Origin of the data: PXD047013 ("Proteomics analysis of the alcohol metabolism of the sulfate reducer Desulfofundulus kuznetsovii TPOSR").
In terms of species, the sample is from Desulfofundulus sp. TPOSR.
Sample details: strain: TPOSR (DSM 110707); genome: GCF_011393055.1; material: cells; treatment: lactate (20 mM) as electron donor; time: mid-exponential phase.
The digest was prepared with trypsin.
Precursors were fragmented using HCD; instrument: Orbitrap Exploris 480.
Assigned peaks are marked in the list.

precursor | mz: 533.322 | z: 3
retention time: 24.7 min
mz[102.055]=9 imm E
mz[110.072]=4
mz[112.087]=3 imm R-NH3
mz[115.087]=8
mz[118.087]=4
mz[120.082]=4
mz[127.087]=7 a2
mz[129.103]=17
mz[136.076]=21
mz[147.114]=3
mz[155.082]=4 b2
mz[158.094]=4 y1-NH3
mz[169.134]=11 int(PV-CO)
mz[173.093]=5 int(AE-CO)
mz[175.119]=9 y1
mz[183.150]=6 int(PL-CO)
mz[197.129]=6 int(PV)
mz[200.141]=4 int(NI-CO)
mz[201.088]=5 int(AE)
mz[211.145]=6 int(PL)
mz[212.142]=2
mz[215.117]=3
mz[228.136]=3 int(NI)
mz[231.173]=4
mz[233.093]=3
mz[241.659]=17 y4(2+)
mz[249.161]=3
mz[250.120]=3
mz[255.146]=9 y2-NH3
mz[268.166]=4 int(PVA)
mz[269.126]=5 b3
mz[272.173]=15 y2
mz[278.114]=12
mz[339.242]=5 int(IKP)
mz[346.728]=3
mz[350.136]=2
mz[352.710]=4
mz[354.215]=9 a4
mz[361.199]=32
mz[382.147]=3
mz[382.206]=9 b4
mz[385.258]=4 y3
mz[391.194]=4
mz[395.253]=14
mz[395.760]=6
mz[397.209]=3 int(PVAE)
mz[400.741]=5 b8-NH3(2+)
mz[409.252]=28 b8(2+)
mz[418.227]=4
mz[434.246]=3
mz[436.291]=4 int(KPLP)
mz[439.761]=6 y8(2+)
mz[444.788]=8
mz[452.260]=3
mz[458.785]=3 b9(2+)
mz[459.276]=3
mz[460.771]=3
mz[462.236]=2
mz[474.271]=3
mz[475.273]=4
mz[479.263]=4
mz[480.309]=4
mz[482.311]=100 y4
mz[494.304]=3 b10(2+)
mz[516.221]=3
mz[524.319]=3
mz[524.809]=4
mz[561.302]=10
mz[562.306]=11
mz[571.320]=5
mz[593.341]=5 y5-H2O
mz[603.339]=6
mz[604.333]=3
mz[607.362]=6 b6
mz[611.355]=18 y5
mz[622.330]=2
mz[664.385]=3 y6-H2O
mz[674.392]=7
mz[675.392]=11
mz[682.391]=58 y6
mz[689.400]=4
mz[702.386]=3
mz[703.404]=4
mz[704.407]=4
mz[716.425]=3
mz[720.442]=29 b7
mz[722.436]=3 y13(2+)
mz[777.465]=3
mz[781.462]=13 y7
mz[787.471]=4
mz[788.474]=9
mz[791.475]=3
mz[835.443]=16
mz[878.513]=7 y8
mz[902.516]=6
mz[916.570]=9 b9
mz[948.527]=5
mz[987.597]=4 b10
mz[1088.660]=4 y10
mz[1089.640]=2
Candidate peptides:
#1 GPNIKPLPVAEPLPR (99%)
Modifications: none
Formula: C74H124N20O19
Theoretical neutral mass: 1596.9352 Da
Source protein: Aconitase (SAMN02745219_01632, A0A1M6G4Z4)
Location: 449-463